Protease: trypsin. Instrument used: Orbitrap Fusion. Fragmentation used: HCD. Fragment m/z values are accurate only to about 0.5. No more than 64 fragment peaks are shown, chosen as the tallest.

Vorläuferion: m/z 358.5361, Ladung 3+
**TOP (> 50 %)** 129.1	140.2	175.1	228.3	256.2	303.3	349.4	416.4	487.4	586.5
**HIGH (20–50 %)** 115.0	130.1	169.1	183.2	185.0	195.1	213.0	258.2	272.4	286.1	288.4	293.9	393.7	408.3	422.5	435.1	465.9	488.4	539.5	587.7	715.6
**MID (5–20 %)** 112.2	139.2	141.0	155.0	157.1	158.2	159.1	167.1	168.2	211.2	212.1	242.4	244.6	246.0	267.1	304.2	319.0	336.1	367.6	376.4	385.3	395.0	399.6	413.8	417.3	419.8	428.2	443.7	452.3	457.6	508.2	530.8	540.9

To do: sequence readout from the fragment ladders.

The precursor is at m/z 358.5361, its charge is 3+, and its neutral mass is 1072.586 Da.

y series read C-terminus first; origin at water plus a proton (19.018):
y1 175.1: +156.1 = R
y2 303.3: +128.2 = K/Q
y3 416.4: +113.1 = L/I
y4 487.4: +71.0 = A
y5 586.5: +99.1 = V
y6 715.6: +129.1 = E
Mass difference, last y ion to MH+: 358.0 = a stretch that the mass alone does not identify

Result: (358.0 Da)EVAL(K/Q)R, incomplete where a mass is shown. Any L could be I.

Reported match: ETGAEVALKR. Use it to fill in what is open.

ETGA weighs 358.149, for the gap of 358.0.
Peptide mass: 1072.588 Da (calculated).

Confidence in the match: high
Fragment ions: [(175.1, "y1+"), (244.6, "b5++ or y4++"), (288.4, "b3+"), (293.9, "y5++"), (303.3, "y2+"), (416.4, "y3+"), (417.3, "y3+ M+1"), (422.5, "y8++"), (487.4, "y4+"), (586.5, "y5+"), (715.6, "y6+")]